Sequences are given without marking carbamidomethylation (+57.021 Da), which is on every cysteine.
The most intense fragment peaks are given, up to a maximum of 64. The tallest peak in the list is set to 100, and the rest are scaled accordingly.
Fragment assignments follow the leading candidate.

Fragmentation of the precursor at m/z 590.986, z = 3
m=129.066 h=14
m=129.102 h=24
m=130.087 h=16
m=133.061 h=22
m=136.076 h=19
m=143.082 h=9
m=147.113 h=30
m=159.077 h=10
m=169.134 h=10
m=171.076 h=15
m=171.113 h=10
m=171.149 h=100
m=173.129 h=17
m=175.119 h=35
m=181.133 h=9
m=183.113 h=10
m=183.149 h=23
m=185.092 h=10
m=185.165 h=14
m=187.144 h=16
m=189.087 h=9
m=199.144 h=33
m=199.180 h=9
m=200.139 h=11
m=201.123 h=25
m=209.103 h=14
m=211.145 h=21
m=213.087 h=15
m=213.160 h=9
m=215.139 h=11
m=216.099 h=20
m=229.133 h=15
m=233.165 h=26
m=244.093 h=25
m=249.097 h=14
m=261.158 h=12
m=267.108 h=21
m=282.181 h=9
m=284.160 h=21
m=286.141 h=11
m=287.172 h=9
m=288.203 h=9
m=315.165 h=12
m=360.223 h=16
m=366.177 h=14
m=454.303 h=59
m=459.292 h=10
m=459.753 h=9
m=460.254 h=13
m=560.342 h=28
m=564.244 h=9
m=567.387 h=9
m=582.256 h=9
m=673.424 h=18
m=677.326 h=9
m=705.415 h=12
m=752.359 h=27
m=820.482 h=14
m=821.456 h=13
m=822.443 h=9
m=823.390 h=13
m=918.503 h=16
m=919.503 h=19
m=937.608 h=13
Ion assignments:
  147.113 y1
  360.223 y3
  459.292 y4
  560.342 y5
  673.424 y6
  820.482 y7
  821.456 y15²⁺
  267.108 b2
  366.177 b3
  582.256 b5
  752.359 b7
  823.390 b8
  129.102 y1-H2O
  130.087 y1-NH3
  249.097 b2-H2O
  564.244 b5-H2O
  677.326 b6-H2O
  315.165 TVN internal
  460.254 AQFL internal
ID: EHVESLGAQFLTVNVK
ID confidence: 0.99
Molecular formula: C79H127N21O25
Theoretical neutral mass: 1769.9312 Da
Explained intensity: 28%
From protein: NAD(P) transhydrogenase, mitochondrial (nnt-1, Q18031)
Residues: 230-245
Protein's organism: Caenorhabditis elegans
Neutral mass: 1769.936 Da

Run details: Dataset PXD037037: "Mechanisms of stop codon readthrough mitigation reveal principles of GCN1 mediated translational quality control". Species listed for the study: Caenorhabditis elegans and Homo sapiens. Enzyme used for proteolysis: trypsin. Peptides were fragmented with HCD and the spectra were recorded on Q Exactive HF.